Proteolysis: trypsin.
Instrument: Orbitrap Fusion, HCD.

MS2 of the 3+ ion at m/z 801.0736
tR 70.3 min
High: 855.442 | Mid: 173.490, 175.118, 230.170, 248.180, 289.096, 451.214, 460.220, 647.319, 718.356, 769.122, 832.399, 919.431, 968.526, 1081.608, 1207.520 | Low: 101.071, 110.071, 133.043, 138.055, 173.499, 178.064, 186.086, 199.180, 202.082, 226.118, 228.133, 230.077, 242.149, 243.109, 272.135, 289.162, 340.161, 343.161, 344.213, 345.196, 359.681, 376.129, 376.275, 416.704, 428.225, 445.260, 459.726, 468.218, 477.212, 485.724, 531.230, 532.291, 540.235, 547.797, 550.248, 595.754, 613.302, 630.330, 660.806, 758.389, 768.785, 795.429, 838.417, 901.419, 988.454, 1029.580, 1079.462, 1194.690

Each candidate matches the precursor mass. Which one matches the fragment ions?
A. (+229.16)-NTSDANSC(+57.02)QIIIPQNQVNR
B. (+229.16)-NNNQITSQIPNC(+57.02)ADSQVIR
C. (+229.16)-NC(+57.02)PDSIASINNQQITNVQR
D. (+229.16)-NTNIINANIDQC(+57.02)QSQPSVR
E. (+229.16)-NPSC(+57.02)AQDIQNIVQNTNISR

(+229.16)-NTSDANSC(+57.02)QIIIPQNQVNR, candidate A. How many b and y ions match? 18 for A, 2 for B, 2 for C, 3 for D and 2 for E.

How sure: 99%
Fragment matches:
ion	m/z
y1 +R	175.118
y2 +N	289.162
y5 +NQV	630.330
y6 +Q	758.389
y7 +P	855.442
y7^2	428.225
y8 +I	968.526
y9 +I	1081.608
y10 +I	1194.690
b1 +(+229.16)-N	344.213
b2 +T	445.260
b3 +S	532.291
b4 +D	647.319
b5 +A	718.356
b6 +N	832.399
b7 +S	919.431
b8 +C(+57.02)	1079.462
b9 +Q	1207.520
y2-NH3	272.135
y5-NH3	613.302
y7-NH3	838.417
b7-H2O	901.419
internal AN	186.086
internal NS	202.082
internal PQ	226.118
internal QV	228.133
internal QI	242.149
internal QN	243.109
internal C(+57.02)Q	289.096
internal PQN	340.161
internal SC(+57.02)Q	376.129
internal PQNQ	468.218
Imm-Q	101.071
Imm-C(cam)	133.043
tag ion	230.170